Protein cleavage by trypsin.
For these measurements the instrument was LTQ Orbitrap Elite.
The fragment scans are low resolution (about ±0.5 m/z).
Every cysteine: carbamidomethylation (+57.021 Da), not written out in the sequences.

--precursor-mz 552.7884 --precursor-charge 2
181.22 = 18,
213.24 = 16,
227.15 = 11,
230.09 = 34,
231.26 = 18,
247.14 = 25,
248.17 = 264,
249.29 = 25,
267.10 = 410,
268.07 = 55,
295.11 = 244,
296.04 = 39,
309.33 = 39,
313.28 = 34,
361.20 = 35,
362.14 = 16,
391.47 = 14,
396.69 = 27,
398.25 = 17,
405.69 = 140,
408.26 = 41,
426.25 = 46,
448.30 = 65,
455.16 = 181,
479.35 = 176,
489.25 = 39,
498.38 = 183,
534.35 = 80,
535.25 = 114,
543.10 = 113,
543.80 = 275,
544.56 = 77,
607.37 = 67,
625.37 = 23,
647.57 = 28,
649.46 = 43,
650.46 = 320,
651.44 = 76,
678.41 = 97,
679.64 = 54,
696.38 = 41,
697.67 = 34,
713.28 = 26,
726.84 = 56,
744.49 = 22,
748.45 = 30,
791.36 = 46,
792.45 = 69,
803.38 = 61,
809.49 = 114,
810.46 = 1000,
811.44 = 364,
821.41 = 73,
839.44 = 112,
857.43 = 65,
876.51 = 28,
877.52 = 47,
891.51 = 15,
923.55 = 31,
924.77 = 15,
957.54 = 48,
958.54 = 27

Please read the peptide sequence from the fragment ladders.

The 2+ precursor at m/z 552.7884 corresponds to a neutral mass of 1103.562 Da.

For the y series, read from the C-terminus and start from water plus a proton (19.018):
y2 248.17: +229.15 = a gap, perhaps D + N, or K/Q + T
y3 361.20: +113.03 = L/I
y4 448.30: +87.10 = S
y6 650.46: +202.16 = a gap, perhaps A + M, or D + S, or T + T
y7 810.46: +160.00 = C(+57.02)
y8 957.54: +147.08 = F
Gap from the last y ion to MH+: 147.03 = F

Reading from the N-terminal end, the b series starts at a proton (1.007):
b2 295.11: +294.10 = a gap, perhaps F + F, or F + M(+15.99), or M + Y, or M(+15.99) + M(+15.99)
b3 455.16: +160.05 = C(+57.02)
b? 857.43: +402.27 = an open gap
MH+ - H2O - last b ion: 229.13 = a gap, perhaps D + N, or K/Q + T

The steps fix FFC<202.16>SL<229.15>, where a mass stands for residues that they leave open. Read L as L or I.

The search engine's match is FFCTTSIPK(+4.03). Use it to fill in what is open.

- TT: calculated 202.095, observed 202.16
- PK(+4.03): calculated 229.173, observed 229.15
Peptide mass: 1103.562 Da (calculated).

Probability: 0.99
Marked peaks:
* 230.09 = y2-H2O
* 248.17 = y2
* 267.10 = a2
* 295.11 = b2
* 361.20 = y3
* 405.69 = y7++
* 448.30 = y4
* 455.16 = b3
* 479.35 = y8++
* 543.80 = parent-H2O++
* 650.46 = y6
* 651.44 = y6 isotope
* 792.45 = y7-H2O
* 810.46 = y7
* 811.44 = y7 isotope
* 839.44 = b7-H2O
* 857.43 = b7
* 957.54 = y8
* 958.54 = y8 isotope